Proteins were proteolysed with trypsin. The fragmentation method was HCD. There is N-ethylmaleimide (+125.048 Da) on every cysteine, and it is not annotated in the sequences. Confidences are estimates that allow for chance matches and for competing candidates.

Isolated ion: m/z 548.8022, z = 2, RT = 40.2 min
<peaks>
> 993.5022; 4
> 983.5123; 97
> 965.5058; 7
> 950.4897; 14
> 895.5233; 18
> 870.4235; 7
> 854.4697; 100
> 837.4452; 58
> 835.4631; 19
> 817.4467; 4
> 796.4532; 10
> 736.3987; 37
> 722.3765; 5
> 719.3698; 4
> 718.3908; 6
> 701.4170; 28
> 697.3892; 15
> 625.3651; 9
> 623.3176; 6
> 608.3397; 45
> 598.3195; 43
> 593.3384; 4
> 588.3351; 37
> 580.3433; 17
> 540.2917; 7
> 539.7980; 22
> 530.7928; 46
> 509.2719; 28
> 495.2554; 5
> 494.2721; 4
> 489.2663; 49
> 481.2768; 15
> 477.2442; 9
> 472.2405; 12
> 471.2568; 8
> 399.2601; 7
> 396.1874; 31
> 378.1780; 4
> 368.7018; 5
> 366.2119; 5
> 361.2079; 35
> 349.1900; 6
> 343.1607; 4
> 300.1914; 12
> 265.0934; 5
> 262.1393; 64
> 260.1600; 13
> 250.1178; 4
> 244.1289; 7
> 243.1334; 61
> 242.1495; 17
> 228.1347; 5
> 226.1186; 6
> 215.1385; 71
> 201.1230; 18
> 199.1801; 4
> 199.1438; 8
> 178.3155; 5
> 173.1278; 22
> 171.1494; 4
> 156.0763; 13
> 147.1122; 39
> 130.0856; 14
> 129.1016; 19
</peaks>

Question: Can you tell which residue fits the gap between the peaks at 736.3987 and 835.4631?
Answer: A gap of 99.0644 fits valine (V), residue mass 99.0684.

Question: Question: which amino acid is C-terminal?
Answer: It is lysine (K).

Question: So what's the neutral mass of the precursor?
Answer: 1095.590 Da, which is the difference m/z − 1.00728 multiplied by 2.

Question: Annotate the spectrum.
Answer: 147.11 -> y1+ +K | 262.14 -> y2+ +D | 361.21 -> y3+ +V | 489.27 -> y4+ +Q | 588.34 -> y5+ +V | 701.42 -> y6+ +I | 854.47 -> y7+ +H(ox) | 983.51 -> y8+ +E | 243.13 -> b2+ +LE | 396.19 -> b3+ +H(ox) | 509.27 -> b4+ +I | 608.34 -> b5+ +V | 736.40 -> b6+ +Q | 368.70 -> b6++ | 835.46 -> b7+ +V | 950.49 -> b8+ +D | 129.10 -> y1-H2O+ | 130.09 -> y1-NH3+ | 244.13 -> y2-H2O+ | 471.26 -> y4-H2O+ | 472.24 -> y4-NH3+ | 837.45 -> y7-NH3+ | 965.51 -> y8-H2O+ | 378.18 -> b3-H2O+ | 718.39 -> b6-H2O+ | 719.37 -> b6-NH3+ | 215.14 -> a2+ | 481.28 -> a4+ | 580.34 -> a5+ | 539.80 -> precursor-H2O++ | 540.29 -> precursor-NH3++ | 228.13 -> internal VQ | 343.16 -> internal QVD | 366.21 -> internal H(ox)IV | 494.27 -> internal H(ox)IVQ | 495.26 -> internal EH(ox)IV

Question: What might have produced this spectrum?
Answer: LEH(ox)IVQVDK (90%)

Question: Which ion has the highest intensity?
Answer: m/z 854.4697: y7+, the last 7 residues (HIVQVDK), charge 1+.

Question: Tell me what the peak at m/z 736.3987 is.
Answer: Assignment for m/z 736.3987: b6+, i.e. the first 6 residues (LEHIVQ), charge 1+.